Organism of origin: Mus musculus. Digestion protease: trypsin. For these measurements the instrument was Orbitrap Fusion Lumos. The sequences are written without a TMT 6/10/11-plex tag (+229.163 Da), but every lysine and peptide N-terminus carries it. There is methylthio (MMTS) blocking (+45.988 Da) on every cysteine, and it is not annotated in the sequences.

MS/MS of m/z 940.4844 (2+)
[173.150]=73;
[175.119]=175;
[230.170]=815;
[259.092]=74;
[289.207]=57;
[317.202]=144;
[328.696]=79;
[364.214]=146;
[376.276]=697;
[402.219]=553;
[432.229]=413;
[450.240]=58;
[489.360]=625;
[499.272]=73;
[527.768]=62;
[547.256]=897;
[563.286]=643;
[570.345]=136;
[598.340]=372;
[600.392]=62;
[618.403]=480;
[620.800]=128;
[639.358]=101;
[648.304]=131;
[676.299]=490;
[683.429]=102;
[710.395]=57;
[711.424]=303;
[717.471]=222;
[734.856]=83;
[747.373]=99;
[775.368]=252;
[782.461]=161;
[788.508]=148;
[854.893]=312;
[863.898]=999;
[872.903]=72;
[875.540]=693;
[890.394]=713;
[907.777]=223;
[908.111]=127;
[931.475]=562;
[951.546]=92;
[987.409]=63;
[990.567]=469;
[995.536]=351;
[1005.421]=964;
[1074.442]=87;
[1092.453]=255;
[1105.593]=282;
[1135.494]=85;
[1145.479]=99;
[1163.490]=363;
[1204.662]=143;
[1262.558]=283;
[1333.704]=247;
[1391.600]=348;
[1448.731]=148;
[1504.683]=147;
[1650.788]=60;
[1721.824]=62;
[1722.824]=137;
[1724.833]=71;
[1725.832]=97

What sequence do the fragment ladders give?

The 2+ precursor ion, m/z 940.4844, has neutral mass 1878.954 Da.

Start at 19.018 (water plus a proton) and follow the y series from the C-terminus:
y1 376.276: +357.258 = K(+229.16)
y2 489.360: +113.084 = L/I
y3 618.403: +129.043 = E
y4 717.471: +99.068 = V
y5 788.508: +71.037 = A
y6 875.540: +87.032 = S
y7 990.567: +115.027 = D
y8 1105.593: +115.026 = D
y9 1204.662: +99.069 = V
y10 1333.704: +129.042 = E
y11 1448.731: +115.027 = D
Step from the last y ion to MH+: 431.23 = a gap, perhaps A + M, or D + S, after taking off the terminal +229.16

With a proton (1.007) as the starting point, the b ladder from the N-terminus reads:
b1 317.202: +316.195 = S with the terminal +229.16
b2 432.229: +115.027 = D
b3 547.256: +115.027 = D
b4 676.299: +129.043 = E
b5 775.368: +99.069 = V
b6 890.394: +115.026 = D
b7 1005.421: +115.027 = D
b8 1092.453: +87.032 = S
b9 1163.490: +71.037 = A
b10 1262.558: +99.068 = V
b11 1391.600: +129.042 = E
b12 1504.683: +113.083 = L/I
How far from the last b ion to MH+ minus water? 357.27 = K(+229.16)

SDDEVDDSAVELK matches; calculated mass 1878.946 Da. Telling L from I takes more than these masses.

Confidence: near certain, 99%
Peaks accounted for: intact tag at 230.170 | a1 at 289.207 | b1 at 317.202 | y1 at 376.276 | b2 at 432.229 | y2 at 489.360 | b3 at 547.256 | y3-18 at 600.392 | y3 at 618.403 | a4 at 648.304 | b4 at 676.299 | y4 at 717.471 | a5 at 747.373 | b5 at 775.368 | y5 at 788.508 | y6 at 875.540 | b6 at 890.394 | precursor-18^2+ at 931.475 | b7-18 at 987.409 | y7 at 990.567 | b7 at 1005.421 | b8-18 at 1074.442 | b8 at 1092.453 | y8 at 1105.593 | a9 at 1135.494 | b9-18 at 1145.479 | b9 at 1163.490 | y9 at 1204.662 | b10 at 1262.558 | y10 at 1333.704 | b11 at 1391.600 | y11 at 1448.731 | b12 at 1504.683